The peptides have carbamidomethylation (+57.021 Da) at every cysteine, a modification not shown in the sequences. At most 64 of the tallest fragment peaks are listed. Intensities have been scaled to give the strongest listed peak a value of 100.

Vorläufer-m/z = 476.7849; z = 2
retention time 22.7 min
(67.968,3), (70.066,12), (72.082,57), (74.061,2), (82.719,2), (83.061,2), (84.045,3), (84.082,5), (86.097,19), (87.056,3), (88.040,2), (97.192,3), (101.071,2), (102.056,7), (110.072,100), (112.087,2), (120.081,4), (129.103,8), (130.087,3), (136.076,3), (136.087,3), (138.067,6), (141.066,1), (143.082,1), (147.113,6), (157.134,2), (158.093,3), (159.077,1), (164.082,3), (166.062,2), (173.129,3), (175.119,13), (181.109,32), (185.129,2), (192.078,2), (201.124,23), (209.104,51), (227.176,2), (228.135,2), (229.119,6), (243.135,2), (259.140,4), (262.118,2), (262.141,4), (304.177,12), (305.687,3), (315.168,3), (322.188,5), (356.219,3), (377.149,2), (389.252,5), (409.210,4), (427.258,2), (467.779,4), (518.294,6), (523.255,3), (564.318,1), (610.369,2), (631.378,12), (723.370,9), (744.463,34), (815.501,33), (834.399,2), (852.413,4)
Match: HALDKQIK
Est. probability: 0.55
Could also be: none of these (confidence 0.45)
Measured neutral mass: 951.555 Da
Fragment ions: {"y1": 147.11, "y5": 631.38, "y6": 744.46, "y7": 815.50, "b2": 209.10, "b3": 322.19, "y1-H2O": 129.10, "y1-NH3": 130.09, "b3-H2O": 304.18, "a2": 181.11, "parent-H2O++": 467.78, "internal-AL-CO": 157.13, "internal-AL": 185.13, "internal-LD-CO": 201.12, "internal-LD": 229.12, "Imm-Q-NH3": 84.05, "Imm-K-NH3": 84.08, "Imm-L/I": 86.10, "Imm-D": 88.04, "Imm-Q": 101.07, "Imm-H": 110.07}

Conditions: The digestion used trypsin. Acquired on Q Exactive HF.